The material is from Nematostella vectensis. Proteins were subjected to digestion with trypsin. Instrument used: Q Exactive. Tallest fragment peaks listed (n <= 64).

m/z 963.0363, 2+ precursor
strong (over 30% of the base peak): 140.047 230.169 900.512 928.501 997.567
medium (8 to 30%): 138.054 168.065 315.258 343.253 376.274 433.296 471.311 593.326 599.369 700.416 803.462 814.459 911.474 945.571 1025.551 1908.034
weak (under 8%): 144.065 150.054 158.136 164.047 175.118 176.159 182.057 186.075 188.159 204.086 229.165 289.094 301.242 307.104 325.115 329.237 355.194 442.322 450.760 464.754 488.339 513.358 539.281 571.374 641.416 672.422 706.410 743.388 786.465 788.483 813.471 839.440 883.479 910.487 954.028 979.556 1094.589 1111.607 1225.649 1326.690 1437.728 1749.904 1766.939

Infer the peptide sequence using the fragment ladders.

The 2+ precursor at m/z 963.0363 corresponds to a neutral mass of 1924.058 Da.

The y ladder begins at 19.018 (water plus a proton) and is read from the C-terminus:
y1 376.274: +357.256 = K(+229.16)
y2 433.296: +57.022 = G
y3 593.326: +160.030 = C(+57.02)
y4 706.410: +113.084 = L/I
y5 803.462: +97.052 = P
y6 900.512: +97.050 = P
y7 997.567: +97.055 = P
y8 1111.607: +114.040 = N
y9 1225.649: +114.042 = N
y10 1326.690: +101.041 = T
Taking the last y ion from MH+ leaves 598.38 = an unread stretch

b series, N-terminal residue first, counted from a proton (1.007):
b1 343.253: +342.246 = L/I with the terminal +229.16
b2 471.311: +128.058 = Q
b3 599.369: +128.058 = Q
b4 700.416: +101.047 = T
b5 814.459: +114.043 = N
b6 928.501: +114.042 = N
b7 1025.551: +97.050 = P

Sequence matched: (+229.16)-LQQTNNPPPLC(+57.02)GK(+229.16) (theoretical mass 1924.061 Da). The masses do not tell L from I, so that choice is not read from the ladders.

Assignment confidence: 0.99
Fragment annotation:
mz,ion
230.169,intact tag
315.258,a1
343.253,b1
376.274,y1
433.296,y2
450.760,y6²⁺
471.311,b2
571.374,a3
593.326,y3
599.369,b3
672.422,a4
700.416,b4
706.410,y4
786.465,a5
803.462,y5
814.459,b5
883.479,y6-NH3
900.512,y6
910.487,b6-H2O
911.474,b6-NH3
928.501,b6
954.028,p-H2O²⁺
997.567,y7
1025.551,b7
1094.589,y8-NH3
1111.607,y8
1225.649,y9
1326.690,y10
1437.728,y11-NH3